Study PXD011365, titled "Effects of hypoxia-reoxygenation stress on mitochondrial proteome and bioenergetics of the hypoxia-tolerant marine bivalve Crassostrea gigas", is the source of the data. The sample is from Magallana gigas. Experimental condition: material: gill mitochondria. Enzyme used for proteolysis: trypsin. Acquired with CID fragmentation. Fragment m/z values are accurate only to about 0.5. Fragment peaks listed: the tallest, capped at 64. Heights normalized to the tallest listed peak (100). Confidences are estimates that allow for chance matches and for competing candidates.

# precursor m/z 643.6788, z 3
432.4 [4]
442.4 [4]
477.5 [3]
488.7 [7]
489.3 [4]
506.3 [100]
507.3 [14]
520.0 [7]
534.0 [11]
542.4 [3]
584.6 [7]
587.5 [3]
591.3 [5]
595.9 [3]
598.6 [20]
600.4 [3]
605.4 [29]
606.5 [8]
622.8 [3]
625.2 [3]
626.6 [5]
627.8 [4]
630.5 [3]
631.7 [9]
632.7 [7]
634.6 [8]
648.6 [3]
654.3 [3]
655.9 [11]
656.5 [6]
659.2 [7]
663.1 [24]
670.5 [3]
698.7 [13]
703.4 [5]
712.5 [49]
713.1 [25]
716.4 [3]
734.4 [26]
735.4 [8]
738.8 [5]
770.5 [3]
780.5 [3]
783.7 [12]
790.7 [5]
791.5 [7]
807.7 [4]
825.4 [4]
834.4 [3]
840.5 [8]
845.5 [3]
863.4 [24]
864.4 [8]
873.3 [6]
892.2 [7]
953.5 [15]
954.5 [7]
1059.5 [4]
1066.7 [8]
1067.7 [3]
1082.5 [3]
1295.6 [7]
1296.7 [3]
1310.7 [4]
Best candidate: LKAIEDLGLLEEVPM[+15.9949]DK
Confidence: 0.99
Not ruled out: nothing close
Theoretical neutral mass: 1928.0176 Da; Precursor mass error: -1.6 ppm; Bond coverage: 8 of 16; Protein: Alpha-aminoadipic semialdehyde synthase, mitochondrial (CGI_10022642, K1Q1Q9); Precursor neutral mass: 1928.015 Da; Stretches of unproven order: L1-D6, L7-G8, P14-D16
Assignments:
y4+ 506.3
y5+ 605.4
y6+ 734.4
y7+ 863.4
y8++ 488.7
y11++ 630.5
b6+ 670.5
b8+ 840.5
b9+ 953.5
b9++ 477.5
b10+ 1066.7
b10++ 534.0
b11++ 598.6
b12++ 663.1
b13++ 712.5
b16++ 892.2
y6-H2O+ 716.4
y4+ 13C 507.3
y5+ 13C 606.5
y6+ 13C 735.4
y7+ 13C 864.4
b9+ 13C 954.5
b10+ 13C 1067.7